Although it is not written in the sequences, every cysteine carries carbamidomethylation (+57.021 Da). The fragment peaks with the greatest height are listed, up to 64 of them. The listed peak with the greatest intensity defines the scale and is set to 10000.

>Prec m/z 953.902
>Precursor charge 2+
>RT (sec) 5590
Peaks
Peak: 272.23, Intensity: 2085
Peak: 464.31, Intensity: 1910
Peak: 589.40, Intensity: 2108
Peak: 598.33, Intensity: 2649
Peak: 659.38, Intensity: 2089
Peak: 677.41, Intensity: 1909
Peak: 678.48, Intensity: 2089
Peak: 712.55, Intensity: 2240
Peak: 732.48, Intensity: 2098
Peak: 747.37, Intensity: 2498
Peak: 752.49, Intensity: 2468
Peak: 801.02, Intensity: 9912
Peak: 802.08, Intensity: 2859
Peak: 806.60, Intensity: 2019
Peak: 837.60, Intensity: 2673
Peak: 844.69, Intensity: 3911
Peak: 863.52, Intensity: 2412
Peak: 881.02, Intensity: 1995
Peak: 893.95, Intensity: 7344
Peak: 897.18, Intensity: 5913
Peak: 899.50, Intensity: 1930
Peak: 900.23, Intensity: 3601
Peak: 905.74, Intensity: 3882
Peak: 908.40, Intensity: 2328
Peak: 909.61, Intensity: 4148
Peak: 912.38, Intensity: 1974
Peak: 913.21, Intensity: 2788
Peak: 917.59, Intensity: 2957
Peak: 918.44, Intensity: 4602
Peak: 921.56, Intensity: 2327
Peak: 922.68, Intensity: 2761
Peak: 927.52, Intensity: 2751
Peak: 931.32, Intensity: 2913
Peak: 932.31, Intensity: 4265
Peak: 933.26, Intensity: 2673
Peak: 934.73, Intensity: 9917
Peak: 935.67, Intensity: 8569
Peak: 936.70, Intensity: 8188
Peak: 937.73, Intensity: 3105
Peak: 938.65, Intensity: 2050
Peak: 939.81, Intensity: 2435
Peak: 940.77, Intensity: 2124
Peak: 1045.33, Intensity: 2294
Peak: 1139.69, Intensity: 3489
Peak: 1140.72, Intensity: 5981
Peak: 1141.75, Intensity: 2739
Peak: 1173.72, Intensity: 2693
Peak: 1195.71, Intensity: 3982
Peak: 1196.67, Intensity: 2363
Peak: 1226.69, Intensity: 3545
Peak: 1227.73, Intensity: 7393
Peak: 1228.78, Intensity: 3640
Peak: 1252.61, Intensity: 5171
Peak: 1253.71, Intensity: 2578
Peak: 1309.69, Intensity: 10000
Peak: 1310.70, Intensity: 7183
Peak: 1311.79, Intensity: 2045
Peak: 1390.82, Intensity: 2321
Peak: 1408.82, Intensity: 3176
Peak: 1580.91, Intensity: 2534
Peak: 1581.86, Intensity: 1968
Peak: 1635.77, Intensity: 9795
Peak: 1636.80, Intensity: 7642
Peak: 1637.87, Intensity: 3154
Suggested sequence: NPDGDVGGPWCYTTN[+0.9840]PR
Estimated probability: 98%
Lower-ranked matches: none close
Molecular formula: C81H115N23O29S | Calculated monoisotopic mass: 1905.7952 Da | Backbone bonds with an ion: 10 of 16 | Protein: Plasminogen (PLG, P00747) | Organism: Homo sapiens | Precursor neutral mass: 1905.789 Da
Annotation: 272.23 y2; 589.40 y5; 598.33 b6; 752.49 y6; 897.18 y16(2+); 912.38 y7; 1195.71 y9; 1196.67 y9 isotope; 1252.61 y10; 1253.71 y10 isotope; 1309.69 y11; 1310.70 y11 isotope; 1390.82 y12-H2O; 1408.82 y12; 1580.91 y14; 1581.86 y14 isotope; 1635.77 b15; 1636.80 b15 isotope

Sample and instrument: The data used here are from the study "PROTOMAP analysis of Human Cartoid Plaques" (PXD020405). Species: Homo sapiens. Cleaved with trypsin. Dissociation method: CID. Low-resolution MS/MS; allow 0.5 m/z on fragment masses.